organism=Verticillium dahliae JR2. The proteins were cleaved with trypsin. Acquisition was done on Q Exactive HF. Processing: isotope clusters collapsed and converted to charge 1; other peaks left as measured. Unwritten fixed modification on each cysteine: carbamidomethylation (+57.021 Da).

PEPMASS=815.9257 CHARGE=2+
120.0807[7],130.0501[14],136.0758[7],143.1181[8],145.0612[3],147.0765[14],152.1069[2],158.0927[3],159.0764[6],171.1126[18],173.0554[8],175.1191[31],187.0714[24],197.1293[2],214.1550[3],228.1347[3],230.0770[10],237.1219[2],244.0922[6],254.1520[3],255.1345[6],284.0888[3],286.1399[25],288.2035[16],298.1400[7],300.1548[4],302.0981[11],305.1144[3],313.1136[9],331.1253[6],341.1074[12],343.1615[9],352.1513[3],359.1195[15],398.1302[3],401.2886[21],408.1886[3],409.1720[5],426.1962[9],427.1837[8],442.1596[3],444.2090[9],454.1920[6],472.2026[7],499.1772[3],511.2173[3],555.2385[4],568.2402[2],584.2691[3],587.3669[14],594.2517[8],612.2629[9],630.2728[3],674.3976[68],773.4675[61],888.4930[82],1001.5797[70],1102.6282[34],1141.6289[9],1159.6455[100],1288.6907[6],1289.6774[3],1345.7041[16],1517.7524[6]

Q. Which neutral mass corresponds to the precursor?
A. M = (m/z − 1.00728) × 2 = 1629.837 Da.

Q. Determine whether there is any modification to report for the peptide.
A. Nope.

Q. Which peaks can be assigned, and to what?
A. 175.12: y1 +R, 288.20: y2 +L, 401.29: y3 +L, 587.37: y4 +W, 674.40: y5 +S, 773.47: y6 +V, 888.49: y7 +D, 1001.58: y8 +L, 1102.63: y9 +T, 1159.65: y10 +G, 1288.69: y11 +E, 1345.70: y12 +G, 1517.75: y14 +GD, 171.11: b2 +LG, 286.14: b3 +D, 343.16: b4 +G, 472.20: b5 +E, 630.27: b7 +GT, 158.09: y1-17, 1141.63: y10-18, 454.19: b5-18, 511.22: b6-18, 612.26: b7-18, 143.12: a2, 444.21: a5, 145.06: int(GD-28), 159.08: int(GT), 173.06: int(GD), 187.07: int(GE), 230.08: int(GDG), 244.09: int(GEG), 284.09: int(DGE-18), 302.10: int(DGE), 359.12: int(GDGE)

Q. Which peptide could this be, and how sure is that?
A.
#1 LGDGEGTLDVSWLLR 0.99

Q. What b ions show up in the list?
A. b2, b3, b4, b5 and b7.